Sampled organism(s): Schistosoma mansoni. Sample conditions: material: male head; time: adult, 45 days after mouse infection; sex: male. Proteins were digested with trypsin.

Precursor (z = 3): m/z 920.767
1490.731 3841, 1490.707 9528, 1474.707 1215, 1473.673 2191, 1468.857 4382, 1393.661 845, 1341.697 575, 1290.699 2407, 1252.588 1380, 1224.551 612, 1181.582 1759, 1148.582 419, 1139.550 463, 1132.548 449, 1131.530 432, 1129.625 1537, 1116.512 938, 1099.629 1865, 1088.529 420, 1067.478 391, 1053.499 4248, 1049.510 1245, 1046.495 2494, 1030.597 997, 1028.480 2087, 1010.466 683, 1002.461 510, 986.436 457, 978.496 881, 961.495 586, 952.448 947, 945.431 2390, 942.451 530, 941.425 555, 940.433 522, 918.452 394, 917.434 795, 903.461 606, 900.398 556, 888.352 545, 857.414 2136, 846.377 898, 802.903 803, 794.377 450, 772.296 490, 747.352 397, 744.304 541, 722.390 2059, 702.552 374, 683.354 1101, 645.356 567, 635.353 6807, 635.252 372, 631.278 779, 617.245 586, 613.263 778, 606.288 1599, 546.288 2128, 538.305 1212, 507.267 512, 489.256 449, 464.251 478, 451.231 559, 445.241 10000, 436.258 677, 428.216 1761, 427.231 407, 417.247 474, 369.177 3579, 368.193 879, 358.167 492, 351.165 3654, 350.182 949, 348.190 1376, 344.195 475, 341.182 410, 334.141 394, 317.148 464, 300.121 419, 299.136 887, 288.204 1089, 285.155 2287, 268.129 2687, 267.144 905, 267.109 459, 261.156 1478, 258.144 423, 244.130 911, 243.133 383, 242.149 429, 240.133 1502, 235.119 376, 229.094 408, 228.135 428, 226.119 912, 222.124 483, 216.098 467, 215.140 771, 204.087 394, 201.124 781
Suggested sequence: QGVTIENNNYHPPDGYTTNVTPSNK
Confidence: highly likely
Alternative assignments: none close
Modifications: none; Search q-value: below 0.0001; Protein: Integrin (A0A5K4F239); Residues: 1372-1396; Taxon: Schistosoma mansoni; Precursor neutral mass: 2759.279 Da
Assigned peaks: 240.13: int GVT-H2O | 244.13: y2-NH3 | 258.14: int GVT | 261.16: y2 | 267.14: b3-H2O | 268.13: b3-NH3 | 285.16: b3 | 299.14: int PSN | 317.15: int TTN | 348.19: y3 | 368.19: b4-H2O | 369.18: b4-NH3 | 427.23: y4-H2O | 428.22: y4-NH3 | 445.24: y4 | 546.29: y5 | 645.36: y6 | 900.40: b16++ | 952.45: b9-H2O | 961.50: y9 | 1181.58: y11 | 1393.66: y13 | 1473.67: y14-NH3 | 1490.71: y14